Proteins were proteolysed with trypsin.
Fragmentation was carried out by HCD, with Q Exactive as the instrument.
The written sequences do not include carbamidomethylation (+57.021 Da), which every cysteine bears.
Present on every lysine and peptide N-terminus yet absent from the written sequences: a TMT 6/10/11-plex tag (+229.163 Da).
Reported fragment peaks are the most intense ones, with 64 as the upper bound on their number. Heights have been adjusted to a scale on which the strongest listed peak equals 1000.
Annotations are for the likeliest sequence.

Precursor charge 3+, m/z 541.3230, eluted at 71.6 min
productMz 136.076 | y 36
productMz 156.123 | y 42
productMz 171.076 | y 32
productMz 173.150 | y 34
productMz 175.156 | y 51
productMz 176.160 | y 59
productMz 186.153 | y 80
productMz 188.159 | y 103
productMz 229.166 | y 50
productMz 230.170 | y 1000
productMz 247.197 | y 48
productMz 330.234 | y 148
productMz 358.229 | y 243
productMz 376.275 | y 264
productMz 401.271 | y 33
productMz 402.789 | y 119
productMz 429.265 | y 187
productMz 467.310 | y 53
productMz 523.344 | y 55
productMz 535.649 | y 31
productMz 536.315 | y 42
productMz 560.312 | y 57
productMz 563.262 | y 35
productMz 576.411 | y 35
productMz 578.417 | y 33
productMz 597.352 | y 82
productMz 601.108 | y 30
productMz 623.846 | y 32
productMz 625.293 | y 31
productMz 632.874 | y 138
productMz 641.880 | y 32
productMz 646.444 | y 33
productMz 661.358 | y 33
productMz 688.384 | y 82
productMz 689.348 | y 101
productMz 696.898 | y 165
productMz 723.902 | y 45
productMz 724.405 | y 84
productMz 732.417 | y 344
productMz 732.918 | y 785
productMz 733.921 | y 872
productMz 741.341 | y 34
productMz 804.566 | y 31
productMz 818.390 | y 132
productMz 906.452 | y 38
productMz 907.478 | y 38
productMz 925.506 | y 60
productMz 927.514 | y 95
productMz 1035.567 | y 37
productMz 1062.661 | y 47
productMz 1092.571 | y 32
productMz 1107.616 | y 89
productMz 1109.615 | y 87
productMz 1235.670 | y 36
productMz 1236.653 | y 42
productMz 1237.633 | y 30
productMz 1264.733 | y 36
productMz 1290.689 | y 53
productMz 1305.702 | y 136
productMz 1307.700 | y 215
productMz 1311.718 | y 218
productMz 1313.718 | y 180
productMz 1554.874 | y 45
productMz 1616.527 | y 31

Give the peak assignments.
230.170 = whole tag; 330.234 = a1; 358.229 = b1; 376.275 = y1; 401.271 = a2; 402.789 = y3++; 429.265 = b2; 467.310 = y4++; 535.649 = precursor-NH3+++; 560.312 = b3; 597.352 = y6++; 623.846 = b7++; 632.874 = y7++; 661.358 = a4; 689.348 = b4; 804.566 = y3; 818.390 = b5; 1062.661 = y5; 1264.733 = y7

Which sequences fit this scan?
QAMEEAKK [0.99]

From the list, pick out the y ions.
y1, y3, y4, y5, y6 and y7.

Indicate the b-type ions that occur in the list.
b1, b2, b3, b4, b5 and b7.

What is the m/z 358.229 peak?
Identity of m/z 358.229: b1 - the first residue (Q), charge 1+.